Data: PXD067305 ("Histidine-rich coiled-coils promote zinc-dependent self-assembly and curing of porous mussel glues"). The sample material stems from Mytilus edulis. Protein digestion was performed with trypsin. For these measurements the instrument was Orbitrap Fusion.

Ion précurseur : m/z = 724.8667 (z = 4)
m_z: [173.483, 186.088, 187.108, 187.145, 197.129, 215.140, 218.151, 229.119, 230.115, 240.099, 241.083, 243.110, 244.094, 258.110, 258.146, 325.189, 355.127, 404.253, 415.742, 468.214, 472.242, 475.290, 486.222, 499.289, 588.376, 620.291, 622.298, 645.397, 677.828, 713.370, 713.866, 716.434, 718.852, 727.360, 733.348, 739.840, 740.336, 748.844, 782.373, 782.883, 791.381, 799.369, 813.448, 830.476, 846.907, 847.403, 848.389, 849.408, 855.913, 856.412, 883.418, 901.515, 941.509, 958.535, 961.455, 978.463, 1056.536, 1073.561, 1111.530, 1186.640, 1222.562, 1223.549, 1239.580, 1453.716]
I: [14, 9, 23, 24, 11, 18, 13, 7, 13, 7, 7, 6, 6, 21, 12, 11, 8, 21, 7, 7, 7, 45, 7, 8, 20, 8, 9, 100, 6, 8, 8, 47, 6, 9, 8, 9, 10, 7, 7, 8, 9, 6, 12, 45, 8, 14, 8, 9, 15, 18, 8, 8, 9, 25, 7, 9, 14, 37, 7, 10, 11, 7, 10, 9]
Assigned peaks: 218.151 y2 +AK; 404.253 y3 +K(+58.01); 475.290 y4 +A; 588.376 y5 +L; 645.397 y6 +G; 716.434 y7 +A; 830.476 y8 +N; 415.742 y8^2+; 901.515 y9 +A; 958.535 y10 +G; 1073.561 y11 +D; 1186.640 y12 +L; 215.140 b2 +LT; 472.242 b4 +QE; 733.348 b6 +NF; 848.389 b7 +D; 677.828 b11^2+; 1453.716 b12 +V; 727.360 b12^2+; 855.913 b14^2+ +QE; 813.448 y8-NH3; 941.509 y10-NH3; 1056.536 y11-NH3; 713.370 y14-H2O^2+; 713.866 y14-NH3^2+; 197.129 b2-H2O; 325.189 b3-H2O; 718.852 b12-NH3^2+; 782.883 b13-NH3^2+; 846.907 b14-H2O^2+; 847.403 b14-NH3^2+; 187.145 a2; 186.088 int(AN); 229.119 int(DL); 230.115 int(TQ); 240.099 int(QE-H2O); 243.110 int(GAN); 244.094 int(EN); 258.110 int(QE); 258.146 int(AK(+58.01)); 486.222 int(QELD); 856.412 b14^2+ M+1
Match: LTQENFDLQHQVQELDGANAGLAK(+58.01)AK, probability 0.65; alternatively LTQENFDLQHQVQELDGANAGLAKAK(+58.01), probability 0.05; alternatively something else, probability 0.30
The fragments leave the site open.
Neutral mass: 2895.438 Da